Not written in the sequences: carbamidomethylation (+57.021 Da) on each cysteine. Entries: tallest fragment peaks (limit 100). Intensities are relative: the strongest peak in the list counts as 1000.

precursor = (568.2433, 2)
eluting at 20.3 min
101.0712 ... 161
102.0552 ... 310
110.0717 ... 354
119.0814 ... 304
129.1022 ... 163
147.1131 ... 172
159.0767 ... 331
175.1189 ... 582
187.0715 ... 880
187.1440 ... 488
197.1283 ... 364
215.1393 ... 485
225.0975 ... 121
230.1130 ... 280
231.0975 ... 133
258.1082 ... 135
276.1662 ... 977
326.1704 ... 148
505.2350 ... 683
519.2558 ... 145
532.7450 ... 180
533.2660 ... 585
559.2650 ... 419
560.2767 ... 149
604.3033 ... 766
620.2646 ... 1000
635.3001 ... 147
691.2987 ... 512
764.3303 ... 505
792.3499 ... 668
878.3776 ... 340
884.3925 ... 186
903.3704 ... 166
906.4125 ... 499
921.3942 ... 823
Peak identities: 175.1189 -> y(1); 276.1662 -> y(2); 533.2660 -> y(5); 604.3033 -> y(6); 764.3303 -> y(7); 878.3776 -> y(8); 187.0715 -> b(2); 258.1082 -> b(3); 159.0767 -> a(2); 230.1130 -> a(3)
Best hit: DAANCAAADTR 99%
Modifications: only the fixed ones
Monoisotopic mass: 1134.4724 Da
Error: -0.3 ppm
Share of listed intensity explained: 38%
Protein's organism: Toxoplasma gondii
Measured neutral mass: 1134.472 Da
Residues whose order the peaks leave open: D1-A2, A7-D9

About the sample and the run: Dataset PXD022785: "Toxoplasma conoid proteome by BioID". In terms of species, the sample is from Toxoplasma gondii RH. About 2 billion tachyzoites given 150 µM biotin for 24 h, lysed in RIPA, streptavidin magnetic bead enrichment, on-bead trypsin digestion, C18 desalting; nano-UPLC C18 30-min gradient, Q Exactive DDA top-20 HCD, positive mode. The digestion used trypsin. Instrument = Q Exactive.